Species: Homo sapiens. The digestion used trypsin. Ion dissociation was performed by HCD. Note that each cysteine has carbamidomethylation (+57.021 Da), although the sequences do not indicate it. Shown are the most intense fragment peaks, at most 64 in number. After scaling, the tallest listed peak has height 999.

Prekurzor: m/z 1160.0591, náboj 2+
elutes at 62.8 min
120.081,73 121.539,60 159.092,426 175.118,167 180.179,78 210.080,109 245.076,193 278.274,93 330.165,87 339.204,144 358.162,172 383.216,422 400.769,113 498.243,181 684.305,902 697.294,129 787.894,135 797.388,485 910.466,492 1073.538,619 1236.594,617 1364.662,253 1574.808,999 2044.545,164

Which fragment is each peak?
- 175.118: y1 +R
- 383.216: y3 +AH
- 498.243: y4 +D
- 684.305: y6 +GE
- 797.388: y7 +L
- 910.466: y8 +L
- 1073.538: y9 +Y
- 1236.594: y10 +Y
- 1364.662: y11 +Q
- 1574.808: y13 +PL
- 787.894: y13²⁺
- 245.076: b2 +ED
- 358.162: b3 +L
- 330.165: a3
- 339.204: internal PLQ
- 159.092: immonium W

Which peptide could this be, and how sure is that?
EDLWSNPLQYYLLGEDAHR
Probability correct: 0.99
Other possibilities: none

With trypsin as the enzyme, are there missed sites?
No, none.

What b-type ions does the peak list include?
b2 and b3.